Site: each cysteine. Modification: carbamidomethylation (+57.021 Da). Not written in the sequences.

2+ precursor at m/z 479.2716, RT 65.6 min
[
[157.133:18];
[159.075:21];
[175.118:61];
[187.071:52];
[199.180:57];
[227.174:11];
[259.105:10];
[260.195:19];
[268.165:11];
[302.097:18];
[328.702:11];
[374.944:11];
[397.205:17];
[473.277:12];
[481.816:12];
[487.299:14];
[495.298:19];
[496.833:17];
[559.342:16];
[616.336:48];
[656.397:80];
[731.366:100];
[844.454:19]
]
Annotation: 159.075 (int EG-CO), 175.118 (y1), 187.071 (int EG), 199.180 (a2), 227.174 (b2), 302.097 (int DEG), 487.299 (y5), 616.336 (y6), 731.366 (y7), 844.454 (y8)
Candidate sequences:
- ILDEGIAAR, very high, 99%
Mods: none
Formula: C41H72N12O14
Theoretical neutral mass: 956.5291 Da
Share of listed intensity explained: 62%
Measured neutral mass: 956.529 Da
Order not shown by the fragments: G5-A8

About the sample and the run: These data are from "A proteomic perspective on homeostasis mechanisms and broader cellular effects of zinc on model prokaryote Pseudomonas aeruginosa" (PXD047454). Species of origin: Pseudomonas aeruginosa PAO1. Conditions of this sample: material: cells; medium: M9 minimal medium; time: 16 h (mid-log phase). Protease: trypsin. MS instrument: Q Exactive.